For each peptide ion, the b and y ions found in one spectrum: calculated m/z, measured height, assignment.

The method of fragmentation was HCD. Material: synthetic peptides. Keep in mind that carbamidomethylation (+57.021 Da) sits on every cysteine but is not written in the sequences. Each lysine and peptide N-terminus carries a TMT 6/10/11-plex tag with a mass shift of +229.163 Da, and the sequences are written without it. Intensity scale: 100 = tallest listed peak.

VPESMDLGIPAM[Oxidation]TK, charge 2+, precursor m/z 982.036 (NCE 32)
{329.239, 100} <b1>
{376.276, 16} <y1>
{426.291, 1} <b2>
{477.323, 10} <y2>
{555.334, 9} <b3>
{624.359, 3} <y3>
{642.366, 5} <b4>
{695.396, 1} <y4>
{773.406, 4} <b5>
{792.449, 46} <y5>
{817.920, 4} <y13++>
{888.433, 21} <b6>
{905.533, 2} <y6>
{962.554, 6} <y7>
{1001.518, 6} <b7>
{1058.539, 16} <b8>
{1075.638, 6} <y8>
{1171.623, 23} <b9>
{1190.665, 2} <y9>
{1339.713, 2} <b11>
{1408.738, 2} <y11>
{1634.833, 11} <y13>

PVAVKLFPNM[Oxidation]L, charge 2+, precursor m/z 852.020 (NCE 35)
{279.137, 7} <y2>
{327.223, 2} <b1>
{393.180, 3} <y3>
{426.291, 25} <b2>
{477.331, 37} <b5++>
{490.233, 18} <y4>
{497.328, 31} <b3>
{533.873, 57} <b6++>
{596.397, 24} <b4>
{607.407, 100} <b7++>
{637.301, 5} <y5>
{655.934, 3} <b8++>
{712.955, 30} <b9++>
{786.473, 2} <b10++>
{953.655, 17} <b5>
{1066.739, 14} <b6>
{1107.643, 1} <y7>
{1213.807, 18} <b7>
{1277.749, 1} <y9>

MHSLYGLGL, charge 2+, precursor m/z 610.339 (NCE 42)
{132.102, 18} <y1>
{189.123, 26} <y2>
{302.207, 2} <y3>
{349.696, 17} <b4++>
{361.211, 41} <b1>
{431.228, 5} <b5++>
{459.739, 5} <b6++>
{498.270, 62} <b2>
{516.281, 3} <b7++>
{585.302, 100} <b3>
{698.386, 35} <b4>
{861.449, 12} <b5>
{918.471, 15} <b6>

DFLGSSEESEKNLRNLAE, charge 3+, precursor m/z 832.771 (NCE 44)
{148.060, 6} <y1>
{219.098, 3} <y2>
{345.197, 100} <b1>
{492.266, 35} <b2>
{593.859, 2} <y8++>
{602.326, 17} <y5>
{605.350, 15} <b3>
{662.371, 13} <b4>
{701.896, 1} <y10++>
{715.410, 6} <y6>
{749.403, 8} <b5>
{766.418, 1} <y11++>
{829.453, 3} <y7>
{834.430, 1} <b11++>
{836.435, 4} <b6>
{891.452, 2} <b12++>
{947.994, 1} <b13++>
{965.478, 6} <b7>
{1094.520, 3} <b8>
{1181.552, 1} <b9>
{1186.711, 1} <y8>
{1310.595, 1} <b10>
{1402.785, 1} <y10>

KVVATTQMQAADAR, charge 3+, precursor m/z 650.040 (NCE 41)
{175.119, 29} <y1>
{246.156, 100} <y2>
{294.218, 20} <b1++>
{343.752, 27} <b2++>
{361.183, 4} <y3>
{393.286, 29} <b3++>
{428.805, 19} <b4++>
{432.220, 3} <y4>
{479.328, 16} <b5++>
{503.257, 9} <y5>
{529.852, 13} <b6++>
{587.428, 10} <b1>
{593.882, 20} <b7++>
{631.316, 6} <y6>
{659.402, 5} <b8++>
{686.497, 7} <b2>
{762.356, 11} <y7>
{785.565, 6} <b3>
{856.602, 5} <b4>
{890.415, 5} <y8>
{957.650, 3} <b5>
{991.463, 5} <y9>
{1058.697, 3} <b6>
{1092.510, 4} <y10>
{1163.547, 7} <y11>
{1186.756, 2} <b7>
{1262.616, 3} <y12>
{1361.684, 2} <y13>

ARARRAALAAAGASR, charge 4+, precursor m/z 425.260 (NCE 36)
{175.119, 34} <y1>
{231.127, 7} <y5++>
{262.151, 14} <y2>
{280.854, 7} <b5+++>
{328.212, 7} <b7+++>
{333.188, 14} <y3>
{365.907, 19} <b8+++>
{389.586, 19} <b9+++>
{390.210, 100} <y4>
{413.265, 18} <b10+++>
{436.944, 6} <b11+++>
{455.951, 17} <b12+++>
{461.247, 69} <y5>
{491.815, 6} <b7++>
{508.641, 13} <b14+++>
{532.284, 41} <y6>
{548.357, 7} <b8++>
{583.875, 24} <b9++>
{603.321, 21} <y7>
{619.394, 13} <b10++>
{683.423, 10} <b12++>

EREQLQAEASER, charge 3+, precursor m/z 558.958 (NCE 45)
{175.119, 100} <y1>
{258.161, 10} <b2++>
{304.162, 6} <y2>
{322.682, 10} <b3++>
{359.213, 14} <b1>
{386.711, 15} <b4++>
{391.194, 11} <y3>
{443.253, 7} <b5++>
{462.231, 36} <y4>
{507.283, 42} <b6++>
{515.314, 3} <b2>
{542.801, 21} <b7++>
{591.273, 16} <y5>
{607.322, 38} <b8++>
{642.841, 8} <b9++>
{644.357, 28} <b3>
{658.831, 4} <y11++>
{662.310, 34} <y6>
{750.878, 4} <b11++>
{790.369, 22} <y7>
{885.499, 7} <b5>
{903.453, 14} <y8>
{1013.558, 6} <b6>
{1031.512, 7} <y9>
{1160.554, 4} <y10>
{1213.637, 3} <b8>

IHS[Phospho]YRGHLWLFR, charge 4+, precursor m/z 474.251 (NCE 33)
{175.119, 20} <y1>
{218.139, 2} <y3++>
{240.660, 3} <b2++>
{311.179, 3} <y4++>
{322.187, 31} <y2>
{343.254, 13} <b1>
{367.721, 5} <y5++>
{416.565, 6} <y9+++>
{435.271, 100} <y3>
{580.782, 6} <b7++>
{621.351, 54} <y4>
{624.343, 2} <y9++>
{637.324, 2} <b8++>
{734.435, 4} <y5>

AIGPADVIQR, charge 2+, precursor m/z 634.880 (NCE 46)
{175.119, 63} <y1>
{301.207, 90} <b1>
{303.178, 12} <y2>
{414.291, 40} <b2>
{416.262, 8} <y3>
{471.313, 47} <b3>
{515.330, 66} <y4>
{568.366, 2} <b4>
{630.357, 5} <y5>
{639.403, 10} <b5>
{701.394, 2} <y6>
{754.430, 100} <b6>
{798.447, 6} <y7>
{853.498, 10} <b7>
{855.468, 14} <y8>
{966.582, 1} <b8>
{968.552, 7} <y9>

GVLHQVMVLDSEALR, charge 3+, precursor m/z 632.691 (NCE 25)
{318.705, 13} <b4++>
{382.734, 100} <b5++>
{432.269, 87} <b6++>
{497.789, 53} <b7++>
{499.344, 7} <b3>
{547.323, 40} <b8++>
{575.315, 13} <y5>
{603.865, 7} <b9++>
{636.403, 27} <b4>
{661.379, 13} <b10++>
{690.342, 20} <y6>
{803.426, 33} <y7>
{902.494, 27} <y8>
{1033.535, 47} <y9>
{1132.603, 27} <y10>

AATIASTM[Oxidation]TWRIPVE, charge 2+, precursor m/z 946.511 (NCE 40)
{148.060, 2} <y1>
{247.129, 10} <y2>
{301.207, 96} <b1>
{344.182, 35} <y3>
{372.244, 79} <b2>
{457.266, 7} <y4>
{473.292, 100} <b3>
{586.376, 55} <b4>
{613.367, 8} <y5>
{657.413, 59} <b5>
{718.382, 4} <b11++>
{744.445, 22} <b6>
{799.446, 29} <y6>
{845.493, 11} <b7>
{900.494, 9} <y7>
{992.528, 2} <b8>
{1093.576, 1} <b9>

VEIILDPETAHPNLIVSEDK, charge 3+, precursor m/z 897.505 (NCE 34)
{329.239, 11} <b1>
{376.276, 33} <y1>
{458.281, 14} <b2>
{491.303, 9} <y2>
{571.365, 15} <b3>
{620.345, 9} <y3>
{622.358, 10} <y9++>
{684.449, 21} <b4>
{690.888, 9} <y10++>
{707.377, 29} <y4>
{724.403, 21} <b11++>
{726.406, 3} <y11++>
{772.930, 2} <b12++>
{776.930, 5} <y12++>
{797.533, 15} <b5>
{806.446, 30} <y5>
{829.951, 11} <b13++>
{886.493, 12} <b14++>
{889.978, 53} <y14++>
{912.560, 100} <b6>
{919.530, 15} <y6>
{943.035, 9} <b15++>
{947.491, 2} <y15++>
{992.569, 4} <b16++>
{1004.033, 1} <y16++>
{1032.614, 5} <y7>
{1060.575, 2} <y17++>
{1117.118, 2} <y18++>
{1138.656, 4} <b8>
{1146.657, 5} <y8>
{1158.120, 3} <b19++>
{1181.639, 1} <y19++>
{1239.703, 4} <b9>
{1243.710, 50} <y9>
{1310.740, 10} <b10>
{1380.768, 2} <y10>
{1447.799, 3} <b11>